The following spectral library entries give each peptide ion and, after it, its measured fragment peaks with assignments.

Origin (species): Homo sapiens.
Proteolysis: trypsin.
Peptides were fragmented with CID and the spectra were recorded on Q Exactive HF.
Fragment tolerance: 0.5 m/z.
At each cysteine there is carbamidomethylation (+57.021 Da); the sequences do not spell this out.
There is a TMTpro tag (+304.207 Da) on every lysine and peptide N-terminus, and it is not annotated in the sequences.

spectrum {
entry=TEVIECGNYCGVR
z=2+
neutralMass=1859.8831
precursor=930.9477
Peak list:
406.25; 13 "b1"
491.23; 6 "y4"
517.25; 5 "b2-H2O"
535.33; 42 "b2"
536.31; 6 "b2 isotope"
606.37; 15 "a3"
634.34; 58 "b3"
635.32; 8 "b3 isotope"
654.26; 7 "y5"
685.81; 9
719.40; 7
747.47; 45 "b4"
748.43; 7 "b4 isotope"
768.37; 7 "y6"
825.40; 27 "y7"
826.35; 7 "y7 isotope"
831.53; 8
848.66; 6
876.49; 60 "b5"
877.54; 23 "b5 isotope"
878.69; 8
885.51; 21
895.80; 9
900.63; 10
905.13; 6
909.08; 18
913.45; 29
914.50; 5
922.13; 49 "precursor-H2O++"
968.37; 10 "y8-NH3"
985.37; 66 "y8"
986.41; 14 "y8 isotope"
1036.45; 15 "b6"
1093.63; 8 "b7"
1097.43; 5 "y9-NH3"
1114.37; 64 "y9"
1115.39; 19 "y9 isotope"
1116.45; 5
1207.55; 11 "b8"
1227.54; 67 "y10"
1228.48; 20 "y10 isotope"
1326.59; 30 "y11"
1327.58; 14 "y11 isotope"
1370.64; 11 "b9"
1437.63; 5 "y12-H2O"
1455.62; 32 "y12"
1456.64; 7 "y12 isotope"
1530.62; 5 "b10"
1556.71; 7
1631.70; 15
1632.71; 6
1685.69; 12
1686.72; 17 "b12"
1687.72; 6 "b12 isotope"
1688.75; 12
1700.73; 27
1701.72; 22
1702.78; 25
1703.71; 100
1704.75; 43
1705.75; 56
1706.73; 27
1707.64; 8
1731.71; 5
}
Reliability: 99%

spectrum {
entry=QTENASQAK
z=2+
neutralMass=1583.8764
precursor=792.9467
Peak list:
305.25; 8
388.29; 4
405.27; 8 "a1"
433.36; 41 "b1"
451.35; 36 "y1"
522.34; 42 "y2"
534.28; 14 "b2"
632.37; 4 "y3-H2O"
633.37; 9 "y3-NH3"
635.48; 5 "a3"
640.85; 5
650.32; 9 "y3"
663.39; 30 "b3"
674.70; 5
691.66; 12
737.40; 41 "y4"
738.39; 7 "y4 isotope"
740.55; 6
743.95; 11
760.61; 10
761.93; 7
766.31; 5
770.78; 12
775.09; 31
776.08; 14
777.41; 25 "b4"
778.49; 10 "b4 isotope"
784.26; 100 "precursor-H2O++"
784.99; 13
808.48; 14 "y5"
848.38; 32 "b5"
849.29; 8 "b5 isotope"
905.38; 4
922.53; 32 "y6"
923.49; 5 "y6 isotope"
935.43; 16 "b6"
1035.55; 5 "a7"
1045.59; 11 "b7-H2O"
1046.53; 6
1051.55; 15 "y7"
1063.53; 30 "b7"
1064.46; 7 "b7 isotope"
1134.57; 48 "b8"
1135.55; 12
1152.61; 54 "y8"
1153.58; 11 "y8 isotope"
1280.69; 6
1352.78; 5
1355.62; 22
1356.64; 7
1407.73; 5
1409.74; 9
1410.72; 9
1411.73; 8
1412.73; 6
1423.73; 10
1424.73; 44
1425.71; 23
1426.72; 19
1427.73; 86
1428.72; 33
1429.75; 69
1430.66; 27
1431.65; 5
}
Reliability: 99%

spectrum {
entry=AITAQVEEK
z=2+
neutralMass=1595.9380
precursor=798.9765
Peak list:
305.18; 4
348.23; 3 "a1"
376.25; 14 "b1"
451.32; 15 "y1"
466.32; 3
489.35; 11 "b2"
562.24; 4
580.35; 11 "y2"
590.39; 8 "b3"
643.40; 3 "b4-H2O"
652.54; 4
657.03; 6
661.45; 9 "b4"
666.43; 5
671.36; 3
691.44; 4 "y3-H2O"
709.45; 17 "y3"
745.54; 6
746.48; 7
750.46; 5
759.03; 3
763.75; 14
764.41; 4
767.05; 7
768.07; 4
769.10; 4
772.80; 4
774.88; 3
776.80; 8
777.74; 3
778.83; 3
781.26; 18
782.35; 4
783.75; 4
787.86; 4
789.70; 20
790.49; 13
808.47; 6 "y4"
888.54; 11 "b6"
919.52; 3 "y5-NH3"
929.61; 100
930.87; 4
936.49; 8 "y5"
1007.53; 10 "y6"
1017.62; 9 "b7"
1035.63; 3
1108.61; 16 "y7"
1109.54; 6 "y7 isotope"
1118.39; 5
1119.82; 10
1120.77; 5
1146.60; 10 "b8"
1147.60; 3 "b8 isotope"
1221.67; 11 "y8"
1222.60; 4 "y8 isotope"
1367.82; 5
1435.74; 4
1436.79; 14
1437.78; 6
1438.79; 8
1439.77; 19
1440.78; 9
1441.77; 17
1442.79; 8
}
Reliability: 99%

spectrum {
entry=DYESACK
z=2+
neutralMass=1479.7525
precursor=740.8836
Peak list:
230.20; 4
305.34; 4
388.29; 3
391.26; 7
420.25; 42 "b1"
421.25; 3 "b1 isotope"
451.33; 18 "y1"
549.37; 3
583.30; 11 "b2"
611.29; 24 "y2"
670.44; 3
682.43; 15 "y3"
683.55; 4 "y3 isotope"
687.11; 5
688.27; 5
691.79; 3
695.54; 7
705.03; 3
705.90; 4
707.06; 3
708.24; 3
708.87; 17
710.65; 4
711.73; 3
712.38; 29 "b3"
713.47; 10 "b3 isotope"
714.55; 5
717.57; 3
719.33; 4
722.72; 11
723.39; 14
724.40; 3
732.03; 33 "precursor-H2O++"
732.97; 3
769.37; 35 "y4"
770.30; 6 "y4 isotope"
799.38; 14 "b4"
852.37; 6 "b5-H2O"
870.38; 14 "b5"
871.28; 3 "b5 isotope"
898.49; 12 "y5"
1002.47; 4 "a6"
1030.47; 11 "b6"
1048.44; 6
1061.51; 55 "y6"
1062.50; 9 "y6 isotope"
1176.53; 8
1248.54; 4
1249.52; 4
1251.57; 19
1252.56; 3
1305.65; 6
1307.65; 3
1308.55; 4
1319.64; 9
1320.64; 33
1321.63; 19
1322.61; 26
1323.59; 100
1324.58; 31
1325.61; 67
1326.61; 29
1327.57; 4
1351.60; 5
}
Reliability: 99%